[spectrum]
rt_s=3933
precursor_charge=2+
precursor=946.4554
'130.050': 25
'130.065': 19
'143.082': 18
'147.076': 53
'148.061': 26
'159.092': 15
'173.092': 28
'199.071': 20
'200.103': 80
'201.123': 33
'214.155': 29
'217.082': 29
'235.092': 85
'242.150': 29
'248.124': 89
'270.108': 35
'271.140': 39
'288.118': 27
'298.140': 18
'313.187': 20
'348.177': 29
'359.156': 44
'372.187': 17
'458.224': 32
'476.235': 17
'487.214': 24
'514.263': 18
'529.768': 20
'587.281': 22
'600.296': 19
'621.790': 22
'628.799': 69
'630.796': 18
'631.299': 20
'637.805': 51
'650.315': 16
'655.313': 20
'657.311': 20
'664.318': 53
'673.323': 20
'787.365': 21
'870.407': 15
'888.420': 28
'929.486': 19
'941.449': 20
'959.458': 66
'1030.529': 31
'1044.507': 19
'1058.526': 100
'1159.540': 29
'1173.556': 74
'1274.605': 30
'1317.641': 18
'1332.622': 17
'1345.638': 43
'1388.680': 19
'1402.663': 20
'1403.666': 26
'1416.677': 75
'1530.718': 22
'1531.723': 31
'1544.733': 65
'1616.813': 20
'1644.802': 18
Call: EDLRSWTAVDTAAQISE
ID confidence: firm
Mods: none | Calculated monoisotopic mass: 1890.8959 Da | Precursor error: +0.2 ppm | Backbone bonds with an ion: 11 of 16 | Taxon: Homo sapiens | Precursor neutral mass: 1890.896 Da
Explained peaks: 130.05 -> y1-H2O, 143.08 -> int(AA), 148.06 -> y1, 159.09 -> imm W, 173.09 -> int(TA), 200.10 -> int(AQ), 201.12 -> int(IS), 214.16 -> int(QI-CO), 217.08 -> a2, 235.09 -> y2, 242.15 -> int(QI), 270.11 -> int(DTA-H2O), 271.14 -> int(AAQ), 288.12 -> int(DTA), 313.19 -> int(AQI), 348.18 -> y3, 359.16 -> int(DTAA), 372.19 -> int(TAAQ), 458.22 -> y4-H2O, 476.24 -> y4, 514.26 -> b4, 529.77 -> b9(2+), 587.28 -> b10(2+), 600.30 -> y6-H2O, 628.80 -> b11-H2O(2+), 637.81 -> b11(2+), 664.32 -> b12-H2O(2+), 673.32 -> b12(2+), 870.41 -> b7-H2O, 888.42 -> b7, 941.45 -> b8-H2O, 959.46 -> b8, 1030.53 -> a9, 1058.53 -> b9, 1173.56 -> b10, 1274.61 -> b11, 1317.64 -> a12, 1345.64 -> b12, 1388.68 -> a13, 1416.68 -> b13, 1544.73 -> b14

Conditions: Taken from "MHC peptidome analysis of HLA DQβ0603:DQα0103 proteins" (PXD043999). The sample comes from Homo sapiens. Conditions of this sample: material: EBV-transformed B cell line, HLA-DQ peptidome. Measurement was carried out with no protease digestion. The measurements used Q Exactive as the mass spectrometer and HCD for fragmentation.